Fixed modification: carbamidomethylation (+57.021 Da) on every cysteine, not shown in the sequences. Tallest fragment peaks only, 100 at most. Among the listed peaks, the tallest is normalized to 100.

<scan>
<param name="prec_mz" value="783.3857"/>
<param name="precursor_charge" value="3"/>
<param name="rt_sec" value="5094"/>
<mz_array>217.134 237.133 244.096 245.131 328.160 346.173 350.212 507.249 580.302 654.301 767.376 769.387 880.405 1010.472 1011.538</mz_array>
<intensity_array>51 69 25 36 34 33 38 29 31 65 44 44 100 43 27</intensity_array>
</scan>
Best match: VHLTEDGQPFTLDQLFSDASK
Conf.: 90%
Formula: C104H158N26O36
Calculated monoisotopic mass: 2347.1332 Da
Intensity explained: 76%
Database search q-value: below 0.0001
Protein: Peptidoglycan-N-acetylglucosamine deacetylase (pgdA, Q8DP63)
Protein's organism: Streptococcus pneumoniae
Precursor neutral mass: 2347.135 Da
Fragment assignments:
654.30  y6
767.38  y7
1010.47  y9
237.13  b2
350.21  b3
580.30  b5
880.41  b8
217.13  b4-H2O++
328.16  int. PFT-H2O
346.17  int. PFT

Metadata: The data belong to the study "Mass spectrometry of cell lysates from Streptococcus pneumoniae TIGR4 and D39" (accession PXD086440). Organisms in this study: Streptococcus pneumoniae TIGR4 and Streptococcus pneumoniae D39. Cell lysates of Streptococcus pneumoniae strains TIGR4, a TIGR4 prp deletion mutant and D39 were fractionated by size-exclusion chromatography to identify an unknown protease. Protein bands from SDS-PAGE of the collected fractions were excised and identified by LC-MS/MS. The sample: strain: TIGR4; genotype: wild type; material: cell lysate; extract: size-exclusion fractions 4-5, >10 kDa, SDS-PAGE band. Digestion: trypsin. Tandem mass spectra were obtained on Q Exactive HF.